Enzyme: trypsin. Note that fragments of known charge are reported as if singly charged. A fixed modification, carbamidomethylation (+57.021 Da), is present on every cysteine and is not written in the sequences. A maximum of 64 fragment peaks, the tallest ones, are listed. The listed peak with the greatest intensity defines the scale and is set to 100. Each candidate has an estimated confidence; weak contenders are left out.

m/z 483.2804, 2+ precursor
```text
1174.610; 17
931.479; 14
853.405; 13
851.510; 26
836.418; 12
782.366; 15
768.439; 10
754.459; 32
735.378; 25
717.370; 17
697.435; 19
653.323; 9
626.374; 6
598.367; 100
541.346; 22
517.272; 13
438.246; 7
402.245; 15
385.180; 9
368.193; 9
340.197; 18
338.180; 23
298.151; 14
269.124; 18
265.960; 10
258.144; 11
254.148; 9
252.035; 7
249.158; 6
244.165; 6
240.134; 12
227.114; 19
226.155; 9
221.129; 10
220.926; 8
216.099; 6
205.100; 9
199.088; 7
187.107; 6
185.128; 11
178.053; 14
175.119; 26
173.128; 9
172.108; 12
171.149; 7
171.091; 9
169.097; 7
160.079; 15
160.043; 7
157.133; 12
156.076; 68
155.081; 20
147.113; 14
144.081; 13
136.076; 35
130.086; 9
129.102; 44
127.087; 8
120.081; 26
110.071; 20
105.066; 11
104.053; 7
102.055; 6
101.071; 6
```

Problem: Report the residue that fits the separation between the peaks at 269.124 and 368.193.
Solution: A residue mass of 99.068, that of valine (V), matches the observed gap of 99.069.

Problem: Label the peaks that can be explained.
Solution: 175.119 y1, 541.346 y5, 598.367 y6, 697.435 y7, 754.459 y8, 851.510 y9, 269.124 b4, 368.193 b5, 340.197 a5, 254.148 internal PGV

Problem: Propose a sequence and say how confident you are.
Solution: GGPGVGPIGVR (confident)

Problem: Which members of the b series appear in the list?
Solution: b4 and b5.

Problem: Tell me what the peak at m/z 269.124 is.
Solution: At m/z 269.124 the ion is b4, which denotes the first 4 residues (GGPG), charge 1+.

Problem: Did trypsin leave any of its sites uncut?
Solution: The peptide contains none.

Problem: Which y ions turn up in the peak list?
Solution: y1, y5, y6, y7, y8 and y9.